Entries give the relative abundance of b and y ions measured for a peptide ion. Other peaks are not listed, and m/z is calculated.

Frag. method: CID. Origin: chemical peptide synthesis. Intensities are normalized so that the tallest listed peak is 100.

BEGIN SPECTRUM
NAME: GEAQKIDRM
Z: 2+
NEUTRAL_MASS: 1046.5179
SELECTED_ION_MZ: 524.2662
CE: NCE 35
m=187.071 i=17 (b2)
m=258.108 i=10 (b3)
m=306.159 i=37 (y2)
m=314.177 i=1 (b6^2)
m=331.686 i=5 (y5^2)
m=386.167 i=19 (b4)
m=395.716 i=5 (y6^2)
m=421.186 i=31 (y3)
m=431.234 i=100 (y7^2)
m=449.741 i=40 (b8^2)
m=495.755 i=14 (y8^2)
m=534.270 i=60 (y4)
m=627.346 i=13 (b6)
m=662.365 i=55 (y5)
m=742.373 i=20 (b7)
m=790.424 i=12 (y6)
m=861.461 i=12 (y7)
END SPECTRUM

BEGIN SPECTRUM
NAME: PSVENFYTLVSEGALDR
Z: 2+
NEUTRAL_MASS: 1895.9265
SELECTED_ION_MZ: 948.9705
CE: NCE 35
m=284.160 i=2 (b3)
m=403.230 i=6 (y3)
m=413.203 i=7 (b4)
m=423.719 i=8 (y8^2)
m=474.267 i=11 (y4)
m=480.261 i=3 (y9^2)
m=527.246 i=6 (b5)
m=530.785 i=2 (y10^2)
m=531.289 i=20 (y5)
m=612.317 i=3 (y11^2)
m=660.331 i=20 (y6)
m=674.314 i=15 (b6)
m=685.851 i=5 (y12^2)
m=742.873 i=5 (y13^2)
m=747.363 i=100 (y7)
m=807.394 i=43 (y14^2)
m=837.378 i=10 (b7)
m=846.432 i=60 (y8)
m=856.928 i=13 (y15^2)
m=900.444 i=7 (y16^2)
m=938.425 i=3 (b8)
m=959.516 i=31 (y9)
m=1051.510 i=11 (b9)
m=1060.563 i=61 (y10)
m=1150.578 i=24 (b10)
m=1223.627 i=87 (y11)
m=1237.610 i=8 (b11)
m=1366.652 i=2 (b12)
m=1370.695 i=30 (y12)
m=1423.674 i=3 (b13)
m=1484.738 i=24 (y13)
m=1494.711 i=2 (b14)
m=1607.795 i=2 (b15)
m=1613.781 i=17 (y14)
m=1712.849 i=3 (y15)
m=1722.822 i=10 (b16)
END SPECTRUM

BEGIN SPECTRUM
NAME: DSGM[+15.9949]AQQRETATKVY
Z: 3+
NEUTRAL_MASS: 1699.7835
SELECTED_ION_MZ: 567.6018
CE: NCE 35
m=182.081 i=7 (y1)
m=203.066 i=4 (b2)
m=260.088 i=3 (b3)
m=281.150 i=5 (y2)
m=341.692 i=1 (y6^2)
m=407.123 i=13 (b4)
m=409.245 i=5 (y3)
m=445.693 i=10 (b8^2)
m=478.160 i=10 (b5)
m=510.292 i=33 (y4)
m=548.293 i=40 (y9^2)
m=581.329 i=22 (y5)
m=596.257 i=7 (b11^2)
m=606.219 i=8 (b6)
m=612.323 i=24 (y10^2)
m=646.780 i=5 (b12^2)
m=647.841 i=51 (y11^2)
m=682.377 i=20 (y6)
m=710.828 i=16 (b13^2)
m=721.359 i=25 (y12^2)
m=734.277 i=6 (b7)
m=749.870 i=100 (y13^2)
m=760.362 i=73 (b14^2)
m=793.386 i=3 (y14^2)
m=811.420 i=7 (y7)
END SPECTRUM

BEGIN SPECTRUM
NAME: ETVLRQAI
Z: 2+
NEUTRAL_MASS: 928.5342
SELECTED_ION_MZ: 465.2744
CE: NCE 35
m=132.102 i=5 (y1)
m=203.139 i=21 (y2)
m=231.098 i=11 (b2)
m=330.166 i=8 (b3)
m=331.198 i=15 (y3)
m=350.229 i=18 (y6^2)
m=364.208 i=2 (b6^2)
m=399.727 i=44 (b7^2)
m=400.753 i=20 (y7^2)
m=443.250 i=13 (b4)
m=487.299 i=100 (y4)
m=599.351 i=10 (b5)
m=600.383 i=48 (y5)
m=699.451 i=28 (y6)
m=727.410 i=8 (b6)
m=798.447 i=21 (b7)
END SPECTRUM

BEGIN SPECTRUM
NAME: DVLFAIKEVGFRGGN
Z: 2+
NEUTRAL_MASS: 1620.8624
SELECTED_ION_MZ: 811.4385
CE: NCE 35
m=328.187 i=21 (b3)
m=403.205 i=8 (y4)
m=458.761 i=2 (b8^2)
m=475.255 i=16 (b4)
m=482.254 i=5 (y9^2)
m=538.796 i=5 (y10^2)
m=546.292 i=59 (b5)
m=550.273 i=16 (y5)
m=574.315 i=8 (y11^2)
m=607.295 i=66 (y6)
m=647.849 i=39 (y12^2)
m=659.376 i=30 (b6)
m=688.390 i=28 (b12^2)
m=704.391 i=41 (y13^2)
m=706.363 i=54 (y7)
m=716.901 i=5 (b13^2)
m=745.412 i=36 (b14^2)
m=753.925 i=67 (y14^2)
m=787.471 i=5 (b7)
m=835.406 i=77 (y8)
m=916.514 i=30 (b8)
m=963.501 i=100 (y9)
m=1015.582 i=31 (b9)
m=1072.604 i=7 (b10)
m=1076.585 i=51 (y10)
m=1147.622 i=41 (y11)
m=1219.672 i=3 (b11)
m=1294.690 i=16 (y12)
m=1407.774 i=2 (y13)
END SPECTRUM

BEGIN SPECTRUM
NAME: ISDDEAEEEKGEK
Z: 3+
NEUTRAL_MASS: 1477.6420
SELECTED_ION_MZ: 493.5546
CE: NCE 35
m=201.123 i=6 (b2)
m=431.177 i=1 (b4)
m=460.222 i=5 (y8^2)
m=461.272 i=2 (y4)
m=524.743 i=5 (y9^2)
m=560.220 i=1 (b5)
m=582.257 i=7 (y10^2)
m=590.314 i=2 (y5)
m=631.257 i=2 (b6)
m=639.770 i=53 (y11^2)
m=666.776 i=2 (b12^2)
m=683.286 i=100 (y12^2)
m=760.300 i=3 (b7)
END SPECTRUM